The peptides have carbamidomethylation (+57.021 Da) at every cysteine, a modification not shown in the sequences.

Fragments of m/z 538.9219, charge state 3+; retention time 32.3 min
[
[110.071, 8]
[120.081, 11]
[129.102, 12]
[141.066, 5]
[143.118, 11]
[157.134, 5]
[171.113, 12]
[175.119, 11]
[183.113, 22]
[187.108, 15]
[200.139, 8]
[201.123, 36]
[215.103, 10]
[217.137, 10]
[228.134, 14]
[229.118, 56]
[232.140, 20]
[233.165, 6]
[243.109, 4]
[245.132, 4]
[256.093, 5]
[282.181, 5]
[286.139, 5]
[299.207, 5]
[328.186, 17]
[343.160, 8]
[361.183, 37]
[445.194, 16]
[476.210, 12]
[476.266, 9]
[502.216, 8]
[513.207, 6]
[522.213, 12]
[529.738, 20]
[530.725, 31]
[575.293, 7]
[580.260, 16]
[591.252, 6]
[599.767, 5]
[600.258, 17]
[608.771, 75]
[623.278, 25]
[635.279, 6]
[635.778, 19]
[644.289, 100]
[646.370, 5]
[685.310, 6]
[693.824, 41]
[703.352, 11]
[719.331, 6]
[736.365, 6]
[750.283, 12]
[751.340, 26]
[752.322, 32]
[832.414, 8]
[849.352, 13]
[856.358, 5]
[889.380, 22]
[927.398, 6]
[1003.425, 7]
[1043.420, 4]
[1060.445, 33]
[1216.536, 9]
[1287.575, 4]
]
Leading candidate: LDVAGVGNHEFDEGR
Confidence in the match: confident, 99%
PTMs: none
Elemental formula: C68H103N21O25
Theoretical neutral mass: 1613.7434 Da
Mass error: +0.3 ppm
Cleavages seen: 14 of 14
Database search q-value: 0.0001
Peak annotations:
[
[110.071, 8] "Imm-H"
[120.081, 11] "Imm-F"
[129.102, 12] "?"
[141.066, 5] "?"
[143.118, 11] "internal VA-CO"
[157.134, 5] "?"
[171.113, 12] "internal VA"
[175.119, 11] "y1"
[183.113, 22] "?"
[187.108, 15] "internal DV-CO"
[200.139, 8] "?"
[201.123, 36] "a2"
[215.103, 10] "internal DV"
[217.137, 10] "?"
[228.134, 14] "internal VAG"
[229.118, 56] "b2"
[232.140, 20] "y2"
[233.165, 6] "?"
[243.109, 4] "?"
[245.132, 4] "?"
[256.093, 5] "?"
[282.181, 5] "?"
[286.139, 5] "internal DVA"
[299.207, 5] "?"
[328.186, 17] "b3"
[343.160, 8] "internal DVAG"
[361.183, 37] "y3"
[445.194, 16] "y7^2"
[476.210, 12] "y4"
[476.266, 9] "?"
[502.216, 8] "y8^2"
[513.207, 6] "?"
[522.213, 12] "y9-NH3^2"
[529.738, 20] "?"
[530.725, 31] "y9^2"
[575.293, 7] "?"
[580.260, 16] "y10^2"
[591.252, 6] "?"
[599.767, 5] "y11-H2O^2"
[600.258, 17] "y11-NH3^2"
[608.771, 75] "y11^2"
[623.278, 25] "y5"
[635.279, 6] "y12-H2O^2"
[635.778, 19] "y12-NH3^2"
[644.289, 100] "y12^2"
[646.370, 5] "?"
[685.310, 6] "y13-NH3^2"
[693.824, 41] "y13^2"
[703.352, 11] "?"
[719.331, 6] "?"
[736.365, 6] "?"
[750.283, 12] "?"
[751.340, 26] "y14^2"
[752.322, 32] "y6"
[832.414, 8] "?"
[849.352, 13] "?"
[856.358, 5] "?"
[889.380, 22] "y7"
[927.398, 6] "?"
[1003.425, 7] "y8"
[1043.420, 4] "y9-NH3"
[1060.445, 33] "y9"
[1216.536, 9] "y11"
[1287.575, 4] "y12"
]

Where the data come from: Proteolysis was carried out with trypsin. Setup: Orbitrap Exploris 480, HCD.